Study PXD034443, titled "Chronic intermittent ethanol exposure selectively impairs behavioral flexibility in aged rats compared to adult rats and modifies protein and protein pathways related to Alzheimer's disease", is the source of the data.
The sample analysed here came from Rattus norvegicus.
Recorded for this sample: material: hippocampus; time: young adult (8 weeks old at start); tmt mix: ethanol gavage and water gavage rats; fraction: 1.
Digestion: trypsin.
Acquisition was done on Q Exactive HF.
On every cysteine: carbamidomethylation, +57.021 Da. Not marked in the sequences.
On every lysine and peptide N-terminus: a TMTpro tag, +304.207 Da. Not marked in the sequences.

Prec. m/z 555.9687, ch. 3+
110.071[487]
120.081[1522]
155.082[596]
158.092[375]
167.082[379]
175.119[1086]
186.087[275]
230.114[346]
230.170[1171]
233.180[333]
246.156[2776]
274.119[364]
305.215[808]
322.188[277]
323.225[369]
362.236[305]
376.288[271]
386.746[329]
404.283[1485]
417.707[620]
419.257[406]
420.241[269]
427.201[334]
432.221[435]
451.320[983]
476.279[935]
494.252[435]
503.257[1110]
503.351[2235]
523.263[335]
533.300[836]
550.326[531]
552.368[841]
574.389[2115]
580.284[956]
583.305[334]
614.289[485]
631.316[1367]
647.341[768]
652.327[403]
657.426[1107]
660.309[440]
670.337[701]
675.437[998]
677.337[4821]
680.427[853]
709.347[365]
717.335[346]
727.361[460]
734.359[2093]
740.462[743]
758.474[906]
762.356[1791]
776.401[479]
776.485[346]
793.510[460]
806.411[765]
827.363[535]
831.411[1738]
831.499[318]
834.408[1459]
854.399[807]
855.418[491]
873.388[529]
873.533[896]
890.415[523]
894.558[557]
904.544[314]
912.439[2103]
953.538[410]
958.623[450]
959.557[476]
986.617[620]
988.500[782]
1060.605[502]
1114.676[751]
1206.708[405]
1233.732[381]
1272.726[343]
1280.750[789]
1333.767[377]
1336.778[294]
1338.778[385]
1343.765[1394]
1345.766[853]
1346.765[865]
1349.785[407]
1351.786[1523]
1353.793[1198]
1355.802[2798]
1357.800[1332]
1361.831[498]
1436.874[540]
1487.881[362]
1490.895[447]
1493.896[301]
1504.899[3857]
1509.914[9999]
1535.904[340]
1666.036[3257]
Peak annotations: [(175.119, "y1 +R"), (246.156, "y2 +A"), (432.221, "y4 +AD"), (503.257, "y5 +A"), (631.316, "y6 +Q"), (762.356, "y7 +M"), (890.415, "y8 +Q"), (404.283, "b1 +V"), (503.351, "b2 +V"), (574.389, "b3 +A"), (675.437, "b4 +T"), (776.485, "b5 +T"), (904.544, "b6 +Q"), (158.092, "y1-NH3"), (614.289, "y6-NH3"), (873.388, "y8-NH3"), (657.426, "b4-H2O"), (758.474, "b5-H2O"), (376.288, "a1"), (305.215, "whole tag")]
Leading candidate: VVATTQMQAADAR
How sure: 99%
Molecular formula: C63[13C]7H121N19[15N]2O23S; Calculated mass: 1664.8840 Da; Explained intensity: 22%; Cleavages seen: 11 of 12; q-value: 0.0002; Neutral mass: 1664.884 Da; Order not shown by the fragments: A10-D11